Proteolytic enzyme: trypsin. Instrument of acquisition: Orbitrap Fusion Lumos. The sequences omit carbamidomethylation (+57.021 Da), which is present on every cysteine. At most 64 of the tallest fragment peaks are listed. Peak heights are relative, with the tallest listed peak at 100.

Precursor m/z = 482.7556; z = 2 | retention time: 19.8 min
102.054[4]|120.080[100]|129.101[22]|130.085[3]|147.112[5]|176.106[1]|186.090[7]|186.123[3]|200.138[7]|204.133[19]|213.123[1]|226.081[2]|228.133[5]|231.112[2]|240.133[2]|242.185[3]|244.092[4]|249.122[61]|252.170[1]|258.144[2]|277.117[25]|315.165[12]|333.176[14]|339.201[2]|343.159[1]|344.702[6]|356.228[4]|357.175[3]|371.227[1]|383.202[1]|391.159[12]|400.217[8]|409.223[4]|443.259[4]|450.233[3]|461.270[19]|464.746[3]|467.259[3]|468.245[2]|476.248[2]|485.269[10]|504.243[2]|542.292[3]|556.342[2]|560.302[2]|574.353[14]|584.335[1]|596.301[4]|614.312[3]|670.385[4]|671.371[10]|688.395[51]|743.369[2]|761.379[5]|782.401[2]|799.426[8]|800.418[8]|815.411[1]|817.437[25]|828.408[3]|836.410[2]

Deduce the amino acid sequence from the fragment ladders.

For precursor m/z 482.7556 and charge 2+: neutral mass 963.497 Da.

y series, reading in from the C-terminus, initial value water plus a proton (19.018):
y1 147.112: +128.094 = K
y2 204.133: +57.021 = G
y3 333.176: +129.043 = E
y4 461.270: +128.094 = K
y5 574.353: +113.083 = L/I
y6 688.395: +114.042 = N
y7 817.437: +129.042 = E
Intact peptide (MH+) less the final y ion: 147.07 = F

b series, reading in from the N-terminus, initial value a proton (1.007):
b2 277.117: +276.110 = maybe E + F; order not shown
b3 391.159: +114.042 = N
b4 504.243: +113.084 = L/I
b6 761.379: +257.136 = maybe A + W, or E + K, or R + T; order not shown
From the last b ion to the whole peptide (MH+ - H2O): 185.11 = maybe G + K; order not shown

The spectrum matches FENLKEGK, whose calculated mass is 963.503 Da. These steps cannot tell L from I.

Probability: 99%
Assignments:
- 102.054: imm. E
- 120.080: imm. F
- 129.101: y1-H2O
- 130.085: y1-NH3
- 147.112: y1
- 186.123: y2-H2O
- 200.138: int NL-CO
- 204.133: y2
- 226.081: int EN-H2O
- 228.133: int NL
- 240.133: int KE-H2O
- 242.185: int LK
- 244.092: int EN
- 249.122: a2
- 258.144: int KE
- 277.117: b2
- 315.165: y3-H2O
- 333.176: y3
- 344.702: y6^2+
- 356.228: int NLK
- 357.175: int ENL
- 371.227: int LKE
- 391.159: b3
- 400.217: y7-H2O^2+
- 409.223: y7^2+
- 443.259: y4-H2O
- 461.270: y4
- 476.248: a4
- 485.269: int ENLK
- 504.243: b4
- 556.342: y5-H2O
- 574.353: y5
- 670.385: y6-H2O
- 671.371: y6-NH3
- 688.395: y6
- 743.369: b6-H2O
- 761.379: b6
- 799.426: y7-H2O
- 800.418: y7-NH3
- 817.437: y7